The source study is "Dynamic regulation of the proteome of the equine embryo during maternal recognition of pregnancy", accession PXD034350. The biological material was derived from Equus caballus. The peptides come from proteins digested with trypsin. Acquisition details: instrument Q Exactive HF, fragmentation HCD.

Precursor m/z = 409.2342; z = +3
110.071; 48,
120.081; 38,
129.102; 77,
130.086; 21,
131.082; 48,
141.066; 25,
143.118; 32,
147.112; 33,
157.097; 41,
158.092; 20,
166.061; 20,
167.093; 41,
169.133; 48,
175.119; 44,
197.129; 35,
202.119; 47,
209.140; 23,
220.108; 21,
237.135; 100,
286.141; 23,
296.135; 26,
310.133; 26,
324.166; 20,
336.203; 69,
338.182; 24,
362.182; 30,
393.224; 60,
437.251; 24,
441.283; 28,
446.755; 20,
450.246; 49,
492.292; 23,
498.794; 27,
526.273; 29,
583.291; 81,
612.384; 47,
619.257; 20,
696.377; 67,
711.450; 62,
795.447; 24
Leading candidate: (+57.02)-TADGIVSHLKK
Confidence in the match: leaning, 70%
Alternatives: another sequence or form, doubtful, 30%
Fragment annotation: {"147.112": "y1", "612.384": "y5", "711.450": "y6", "441.283": "y8++", "498.794": "y9++", "129.102": "y1-H2O", "130.086": "y1-NH3", "131.082": "a1", "202.119": "a2", "286.141": "DGI internal", "324.166": "VSH internal", "338.182": "SHL internal", "437.251": "IVSH internal", "110.071": "immonium H"}